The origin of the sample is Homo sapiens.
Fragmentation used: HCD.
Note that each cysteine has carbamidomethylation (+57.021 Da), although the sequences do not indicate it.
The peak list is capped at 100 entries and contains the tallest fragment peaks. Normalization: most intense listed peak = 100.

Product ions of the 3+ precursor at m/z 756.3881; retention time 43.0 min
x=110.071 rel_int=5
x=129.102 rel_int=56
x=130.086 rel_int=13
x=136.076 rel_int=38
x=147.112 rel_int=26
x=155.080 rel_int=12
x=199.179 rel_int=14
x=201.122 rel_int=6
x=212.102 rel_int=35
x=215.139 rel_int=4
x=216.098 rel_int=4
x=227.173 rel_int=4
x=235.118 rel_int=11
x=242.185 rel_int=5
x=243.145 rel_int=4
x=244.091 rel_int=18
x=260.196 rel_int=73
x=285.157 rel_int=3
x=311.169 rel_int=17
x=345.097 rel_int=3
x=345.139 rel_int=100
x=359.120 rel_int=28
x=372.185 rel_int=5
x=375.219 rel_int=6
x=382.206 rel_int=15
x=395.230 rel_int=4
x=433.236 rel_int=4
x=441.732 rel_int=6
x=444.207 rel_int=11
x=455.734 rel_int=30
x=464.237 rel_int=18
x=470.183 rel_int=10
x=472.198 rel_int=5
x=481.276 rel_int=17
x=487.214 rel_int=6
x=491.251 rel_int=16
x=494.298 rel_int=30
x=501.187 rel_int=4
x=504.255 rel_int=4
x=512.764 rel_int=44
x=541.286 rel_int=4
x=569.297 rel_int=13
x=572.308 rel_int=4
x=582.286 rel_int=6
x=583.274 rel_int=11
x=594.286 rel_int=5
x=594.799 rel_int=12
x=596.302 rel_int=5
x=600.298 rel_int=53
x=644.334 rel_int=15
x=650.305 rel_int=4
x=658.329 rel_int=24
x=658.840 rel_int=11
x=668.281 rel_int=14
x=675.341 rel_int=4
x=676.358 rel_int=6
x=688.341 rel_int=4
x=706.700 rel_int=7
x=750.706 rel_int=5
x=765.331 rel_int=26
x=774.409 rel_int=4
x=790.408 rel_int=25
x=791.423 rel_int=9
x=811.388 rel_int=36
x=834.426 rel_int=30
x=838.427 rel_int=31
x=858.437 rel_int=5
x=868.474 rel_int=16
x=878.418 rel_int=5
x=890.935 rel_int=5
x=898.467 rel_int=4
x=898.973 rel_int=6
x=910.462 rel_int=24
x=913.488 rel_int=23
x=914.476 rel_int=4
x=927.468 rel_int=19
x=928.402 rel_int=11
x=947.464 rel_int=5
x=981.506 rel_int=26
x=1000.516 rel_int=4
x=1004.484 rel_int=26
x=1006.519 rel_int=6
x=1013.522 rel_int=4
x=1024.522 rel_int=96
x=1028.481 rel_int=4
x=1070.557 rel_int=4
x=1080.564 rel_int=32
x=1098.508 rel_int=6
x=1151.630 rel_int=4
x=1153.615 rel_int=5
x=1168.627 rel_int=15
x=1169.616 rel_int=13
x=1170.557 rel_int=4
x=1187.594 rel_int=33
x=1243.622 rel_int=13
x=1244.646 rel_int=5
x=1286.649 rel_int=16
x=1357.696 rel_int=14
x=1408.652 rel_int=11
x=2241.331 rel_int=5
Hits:
1) KNEDIPNVAVYPHNGMIDLK (almost certain, 99%)
Modifications: none
Elemental formula: C100H159N27O31S
Intensity explained: 65%
Bonds covered: 15 of 19
Protein match: Sodium/potassium-transporting ATPase subunit beta-3 (ATP1B3, P54709)
Residues: 194-213
Protein's organism: Homo sapiens
Residues whose order the peaks leave open: K1-N2, P6-N7, G15-I17
Matched peaks: 110.07 [imm. H], 129.10 [y1-H2O], 130.09 [y1-NH3], 136.08 [imm. Y], 147.11 [y1], 212.10 [int PN], 216.10 [int NE-CO], 235.12 [int PH], 242.19 [y2-H2O], 243.15 [b2], 244.09 [int NE], 260.20 [y2], 285.16 [int NVA], 311.17 [int PNV], 359.12 [int NED], 372.19 [b3], 375.22 [y3], 382.21 [int PNVA], 455.73 [b8^2], 464.24 [y8^2], 470.18 [b4-NH3], 481.28 [int PNVAV], 487.21 [b4], 491.25 [b9^2], 504.26 [y9-NH3^2], 512.76 [y9^2], 582.29 [b5-H2O], 583.27 [b5-NH3], 594.29 [y10^2], 600.30 [b5], 644.33 [int PNVAVY], 650.31 [int PHNGMI], 676.36 [y6], 750.71 [precursor-NH3^3], 790.41 [y7], 811.39 [b7], 834.43 [y15^2], 910.46 [b8], 927.47 [y8], 981.51 [b9], 1004.48 [b18^2], 1006.52 [y9-H2O], 1024.52 [y9], 1080.56 [b10], 1170.56 [y10-NH3], 1187.59 [y10], 1243.62 [b11], 1286.65 [y11], 1357.70 [y12]